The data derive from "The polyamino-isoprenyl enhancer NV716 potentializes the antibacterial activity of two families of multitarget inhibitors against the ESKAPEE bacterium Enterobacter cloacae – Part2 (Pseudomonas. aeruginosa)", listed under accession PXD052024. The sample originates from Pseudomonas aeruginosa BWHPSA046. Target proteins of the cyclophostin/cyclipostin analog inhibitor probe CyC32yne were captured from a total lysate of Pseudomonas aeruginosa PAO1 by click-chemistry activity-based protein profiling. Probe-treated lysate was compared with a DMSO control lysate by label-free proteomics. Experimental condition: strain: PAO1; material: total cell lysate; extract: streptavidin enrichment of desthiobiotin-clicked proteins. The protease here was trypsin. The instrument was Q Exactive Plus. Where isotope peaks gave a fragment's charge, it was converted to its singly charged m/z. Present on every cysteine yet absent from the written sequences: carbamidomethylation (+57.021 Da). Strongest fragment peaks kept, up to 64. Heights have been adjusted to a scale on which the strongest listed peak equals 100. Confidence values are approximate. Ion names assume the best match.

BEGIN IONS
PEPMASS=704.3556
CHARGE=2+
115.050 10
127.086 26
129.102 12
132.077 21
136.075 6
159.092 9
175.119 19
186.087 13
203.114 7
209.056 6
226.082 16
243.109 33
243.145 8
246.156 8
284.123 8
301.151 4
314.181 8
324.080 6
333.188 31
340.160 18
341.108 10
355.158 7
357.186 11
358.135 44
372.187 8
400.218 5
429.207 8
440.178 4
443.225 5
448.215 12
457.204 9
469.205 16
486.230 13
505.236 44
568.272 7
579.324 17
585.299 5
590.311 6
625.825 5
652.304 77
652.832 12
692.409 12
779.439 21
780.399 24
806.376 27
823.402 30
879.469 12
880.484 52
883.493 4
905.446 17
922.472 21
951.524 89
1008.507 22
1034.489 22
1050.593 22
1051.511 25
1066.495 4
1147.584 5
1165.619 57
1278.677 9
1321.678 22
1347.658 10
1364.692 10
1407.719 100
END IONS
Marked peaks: none made
Candidates: unassigned